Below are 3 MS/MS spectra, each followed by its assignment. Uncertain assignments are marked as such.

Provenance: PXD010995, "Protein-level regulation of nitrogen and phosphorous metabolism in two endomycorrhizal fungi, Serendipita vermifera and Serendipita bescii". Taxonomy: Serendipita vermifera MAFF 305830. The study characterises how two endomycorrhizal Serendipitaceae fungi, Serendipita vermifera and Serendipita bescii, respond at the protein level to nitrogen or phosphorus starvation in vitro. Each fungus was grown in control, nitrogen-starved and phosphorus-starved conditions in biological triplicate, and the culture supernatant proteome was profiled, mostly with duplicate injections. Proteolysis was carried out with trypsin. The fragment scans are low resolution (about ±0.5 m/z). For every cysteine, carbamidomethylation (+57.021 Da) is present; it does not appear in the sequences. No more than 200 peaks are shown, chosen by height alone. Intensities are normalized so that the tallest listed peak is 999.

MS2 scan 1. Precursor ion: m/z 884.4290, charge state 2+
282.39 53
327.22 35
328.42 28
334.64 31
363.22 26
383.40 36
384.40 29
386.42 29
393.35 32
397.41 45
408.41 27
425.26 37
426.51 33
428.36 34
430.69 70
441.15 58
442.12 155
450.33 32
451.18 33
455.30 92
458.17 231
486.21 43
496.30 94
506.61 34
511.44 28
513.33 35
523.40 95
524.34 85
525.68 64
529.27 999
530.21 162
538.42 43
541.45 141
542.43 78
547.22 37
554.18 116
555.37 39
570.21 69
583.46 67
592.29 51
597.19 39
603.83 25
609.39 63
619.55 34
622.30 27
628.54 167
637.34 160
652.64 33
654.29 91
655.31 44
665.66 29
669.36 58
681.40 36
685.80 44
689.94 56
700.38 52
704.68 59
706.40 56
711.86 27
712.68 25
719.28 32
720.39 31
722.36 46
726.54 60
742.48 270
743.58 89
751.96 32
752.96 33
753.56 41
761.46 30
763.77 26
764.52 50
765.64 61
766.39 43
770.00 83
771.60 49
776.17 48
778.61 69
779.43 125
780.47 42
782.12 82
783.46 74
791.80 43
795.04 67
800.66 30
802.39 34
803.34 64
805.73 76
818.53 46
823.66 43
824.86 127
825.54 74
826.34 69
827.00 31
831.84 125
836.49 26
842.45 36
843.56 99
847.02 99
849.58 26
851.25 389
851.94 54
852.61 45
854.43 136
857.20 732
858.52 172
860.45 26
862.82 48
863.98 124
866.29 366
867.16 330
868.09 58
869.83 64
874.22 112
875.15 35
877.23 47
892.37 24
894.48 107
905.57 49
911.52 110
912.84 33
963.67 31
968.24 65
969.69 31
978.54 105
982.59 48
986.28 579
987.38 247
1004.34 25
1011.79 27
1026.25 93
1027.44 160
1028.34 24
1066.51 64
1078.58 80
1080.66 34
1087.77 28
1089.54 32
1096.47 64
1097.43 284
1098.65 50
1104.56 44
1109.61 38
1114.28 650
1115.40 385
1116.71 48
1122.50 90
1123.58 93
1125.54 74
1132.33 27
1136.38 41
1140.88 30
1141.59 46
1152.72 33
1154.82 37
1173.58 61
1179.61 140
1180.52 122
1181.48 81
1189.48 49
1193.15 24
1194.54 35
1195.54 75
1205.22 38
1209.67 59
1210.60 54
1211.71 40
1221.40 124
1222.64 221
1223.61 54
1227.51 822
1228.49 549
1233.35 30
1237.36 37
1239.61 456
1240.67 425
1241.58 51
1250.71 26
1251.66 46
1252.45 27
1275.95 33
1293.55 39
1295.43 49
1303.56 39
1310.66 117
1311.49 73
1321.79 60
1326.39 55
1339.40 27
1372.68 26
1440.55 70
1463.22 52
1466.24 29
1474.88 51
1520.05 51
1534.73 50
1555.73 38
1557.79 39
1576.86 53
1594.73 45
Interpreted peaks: {"458.17": "y4", "529.27": "y5 +A", "742.48": "y7 +NV", "857.20": "y8 +D", "986.28": "y9 +E", "1114.28": "y10 +Q", "1227.51": "y11 +L", "1440.55": "y13 +NV", "1555.73": "y14 +D", "442.12": "b4", "541.45": "b5 +V", "654.29": "b6 +L", "911.52": "b8 +QE", "1026.25": "b9 +D", "1239.61": "b11 +NV", "1310.66": "b12 +A", "1096.47": "y10-H2O", "1097.43": "y10-NH3", "425.26": "b4-NH3", "523.40": "b5-H2O", "637.34": "b6-NH3", "894.48": "b8-NH3", "1122.50": "b10-H2O", "1123.58": "b10-NH3", "1222.64": "b11-NH3", "530.21": "y5 isotope", "655.31": "b6 isotope", "743.58": "y7 isotope", "987.38": "y9 isotope", "1115.40": "y10 isotope", "1223.61": "b11-NH3 isotope", "1228.49": "y11 isotope", "1240.67": "b11 isotope", "1311.49": "b12 isotope"}
Match: LVDNVLQEDNVAD[-18.0106]GER
Match probability: 65%
Could also be: LVDNVLQEDNVADGE[-18.0106]R 25%
The fragments leave the site open.
From protein: Ricin B lectin domain-containing protein (M408DRAFT_328562, A0A0C2XL12)

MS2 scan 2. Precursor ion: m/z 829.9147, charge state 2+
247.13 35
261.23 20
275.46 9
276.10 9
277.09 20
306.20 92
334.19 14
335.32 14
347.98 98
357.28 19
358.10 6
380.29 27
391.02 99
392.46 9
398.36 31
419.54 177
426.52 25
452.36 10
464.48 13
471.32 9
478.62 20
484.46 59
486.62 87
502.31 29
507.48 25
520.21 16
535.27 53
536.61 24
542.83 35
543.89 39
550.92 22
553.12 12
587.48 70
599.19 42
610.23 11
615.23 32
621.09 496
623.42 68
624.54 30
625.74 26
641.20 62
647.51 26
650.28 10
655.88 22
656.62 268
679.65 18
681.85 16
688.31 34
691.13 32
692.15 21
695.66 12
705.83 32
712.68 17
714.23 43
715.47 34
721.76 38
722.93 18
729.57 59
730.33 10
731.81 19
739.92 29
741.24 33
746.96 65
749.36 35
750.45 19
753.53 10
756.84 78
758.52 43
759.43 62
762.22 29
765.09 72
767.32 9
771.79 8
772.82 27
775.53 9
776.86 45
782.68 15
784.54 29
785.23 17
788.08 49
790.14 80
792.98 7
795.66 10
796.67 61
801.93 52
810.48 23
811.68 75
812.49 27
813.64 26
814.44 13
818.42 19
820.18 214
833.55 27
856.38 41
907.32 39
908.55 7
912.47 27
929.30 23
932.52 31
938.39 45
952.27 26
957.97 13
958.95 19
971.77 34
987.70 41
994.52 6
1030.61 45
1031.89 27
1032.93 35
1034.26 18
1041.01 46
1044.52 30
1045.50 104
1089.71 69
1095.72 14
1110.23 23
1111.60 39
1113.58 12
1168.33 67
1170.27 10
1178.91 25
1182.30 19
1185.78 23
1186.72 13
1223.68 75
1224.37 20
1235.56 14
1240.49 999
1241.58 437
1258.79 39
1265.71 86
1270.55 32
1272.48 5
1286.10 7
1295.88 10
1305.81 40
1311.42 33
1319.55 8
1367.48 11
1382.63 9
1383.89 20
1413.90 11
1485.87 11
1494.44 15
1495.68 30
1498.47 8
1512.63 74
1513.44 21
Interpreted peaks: {"502.31": "y4", "688.31": "y5 +W", "929.30": "y8 +GSD[-18.0106]", "1044.52": "y9 +D", "1240.49": "y11 +PV", "621.09": "y11++", "1311.42": "y12 +A", "656.62": "y12++", "277.09": "b2 +LY", "347.98": "b3 +A", "615.23": "b6 +APV", "1512.63": "b14", "856.38": "b9-H2O", "1495.68": "b14-NH3", "391.02": "a4", "1241.58": "y11 isotope", "1513.44": "b14 isotope"}
Match: LYAAPVDGSD[-18.0106]WQQVK
Match probability: 40%
Could also be: LYAAPVDGS[-18.0106]DWQQVK 35%; LYAAPVD[-18.0106]GSDWQQVK 10%
The fragments leave the site open.
From protein: Uncharacterized protein (M408DRAFT_202700, A0A0C3B333)

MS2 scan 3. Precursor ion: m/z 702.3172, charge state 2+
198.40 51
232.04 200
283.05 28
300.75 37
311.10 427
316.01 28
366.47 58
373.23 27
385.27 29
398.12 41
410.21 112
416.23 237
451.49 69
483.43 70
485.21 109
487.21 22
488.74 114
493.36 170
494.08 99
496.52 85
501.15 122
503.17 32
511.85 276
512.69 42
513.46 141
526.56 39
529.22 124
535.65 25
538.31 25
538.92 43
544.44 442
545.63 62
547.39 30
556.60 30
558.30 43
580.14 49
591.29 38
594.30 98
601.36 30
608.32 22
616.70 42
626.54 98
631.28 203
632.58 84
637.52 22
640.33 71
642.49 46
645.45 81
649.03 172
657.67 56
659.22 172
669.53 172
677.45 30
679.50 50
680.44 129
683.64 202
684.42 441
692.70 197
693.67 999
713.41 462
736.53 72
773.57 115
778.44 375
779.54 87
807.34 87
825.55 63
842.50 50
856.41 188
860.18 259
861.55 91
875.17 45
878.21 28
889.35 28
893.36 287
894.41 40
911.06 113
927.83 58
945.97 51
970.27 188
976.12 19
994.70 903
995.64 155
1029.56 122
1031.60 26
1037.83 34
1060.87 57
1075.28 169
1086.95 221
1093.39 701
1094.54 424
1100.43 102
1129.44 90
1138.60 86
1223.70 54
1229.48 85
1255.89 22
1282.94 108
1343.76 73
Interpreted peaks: {"416.23": "y4", "487.21": "y5 +A", "544.44": "y6 +G", "631.28": "y7 +S", "778.44": "y8 +F", "893.36": "y9 +D", "994.70": "y10 +T", "1093.39": "y11 +V", "547.39": "y11++", "311.10": "b2 +FY", "410.21": "b3 +V", "773.57": "b6 +TDF", "1229.48": "b12", "398.12": "y4-H2O", "493.36": "b4-H2O", "608.32": "b5-H2O", "842.50": "b7-H2O", "693.67": "precursor-H2O++", "545.63": "y6 isotope", "779.54": "y8 isotope", "894.41": "y9 isotope", "995.64": "y10 isotope", "1094.54": "y11 isotope"}
Match: FYVTDFSGADGS[-18.0106]R
Match probability: 55%
Could also be: FYVTDFSGAD[-18.0106]GSR 30%
The fragments leave the site open.
From protein: Ricin B lectin domain-containing protein (M408DRAFT_328562, A0A0C2XL12)